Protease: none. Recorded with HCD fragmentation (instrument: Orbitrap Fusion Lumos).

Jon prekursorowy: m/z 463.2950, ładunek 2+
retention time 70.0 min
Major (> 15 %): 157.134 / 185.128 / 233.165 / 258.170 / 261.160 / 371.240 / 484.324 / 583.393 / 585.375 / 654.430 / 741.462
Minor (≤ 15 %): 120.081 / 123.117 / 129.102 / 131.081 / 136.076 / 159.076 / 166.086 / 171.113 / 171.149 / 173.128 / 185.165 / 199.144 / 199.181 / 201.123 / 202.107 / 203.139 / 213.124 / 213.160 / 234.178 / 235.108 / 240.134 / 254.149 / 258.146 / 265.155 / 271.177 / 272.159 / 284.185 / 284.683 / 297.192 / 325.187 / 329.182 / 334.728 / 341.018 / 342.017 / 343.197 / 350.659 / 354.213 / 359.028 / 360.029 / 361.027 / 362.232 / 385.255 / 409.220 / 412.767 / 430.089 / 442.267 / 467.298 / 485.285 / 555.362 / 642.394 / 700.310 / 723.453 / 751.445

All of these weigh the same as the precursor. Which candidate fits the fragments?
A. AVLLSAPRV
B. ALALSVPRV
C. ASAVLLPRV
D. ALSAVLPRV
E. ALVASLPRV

ALSAVLPRV, labeled D. b and y ions matched: 4 for A, 3 for B, 5 for C, 9 for D and 6 for E.

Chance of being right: 0.99
Assigned peaks: 131.08 -> internal SA-CO, 157.13 -> a2, 159.08 -> internal SA, 171.11 -> internal AV, 173.13 -> internal LS-CO, 185.13 -> b2, 185.17 -> internal VL-CO, 201.12 -> internal LS, 213.16 -> internal VL, 240.13 -> internal SAV-H2O, 254.15 -> b3-H2O, 258.15 -> internal SAV, 272.16 -> b3, 325.19 -> b4-H2O, 343.20 -> b4, 354.21 -> y3-NH3, 362.23 -> y7-H2O²⁺, 371.24 -> y3, 442.27 -> b5, 467.30 -> y4-NH3, 484.32 -> y4, 583.39 -> y5, 654.43 -> y6, 723.45 -> y7-H2O, 741.46 -> y7